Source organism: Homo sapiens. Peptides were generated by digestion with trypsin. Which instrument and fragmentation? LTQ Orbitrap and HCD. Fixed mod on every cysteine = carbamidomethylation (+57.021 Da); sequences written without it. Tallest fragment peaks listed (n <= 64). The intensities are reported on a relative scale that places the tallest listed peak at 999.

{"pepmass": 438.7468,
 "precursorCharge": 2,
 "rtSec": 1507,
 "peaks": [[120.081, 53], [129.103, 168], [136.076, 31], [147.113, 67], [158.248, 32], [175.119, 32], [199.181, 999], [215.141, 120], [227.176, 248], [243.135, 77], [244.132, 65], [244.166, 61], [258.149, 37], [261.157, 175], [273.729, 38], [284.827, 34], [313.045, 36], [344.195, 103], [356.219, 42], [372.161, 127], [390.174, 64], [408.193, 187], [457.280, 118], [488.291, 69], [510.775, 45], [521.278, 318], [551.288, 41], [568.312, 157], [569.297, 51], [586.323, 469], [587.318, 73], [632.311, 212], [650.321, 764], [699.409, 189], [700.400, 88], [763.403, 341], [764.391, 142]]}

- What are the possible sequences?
  LLELM[+15.9949]NK
Estimated probability: 99%
Not ruled out: -

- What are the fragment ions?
  129.103 [y_1-H2O]; 147.113 [y_1]; 199.181 [a_2]; 215.141 [LE-CO internal]; 227.176 [b_2]; 243.135 [LE internal]; 244.132 [y_2-NH3]; 261.157 [y_2]; 344.195 [y_3-CH4SO]; 356.219 [b_3]; 408.193 [y_3]; 457.280 [y_4-CH4SO]; 521.278 [y_4]; 586.323 [y_5-CH4SO]; 632.311 [y_5-H2O]; 650.321 [y_5]; 699.409 [y_6-CH4SO]; 763.403 [y_6]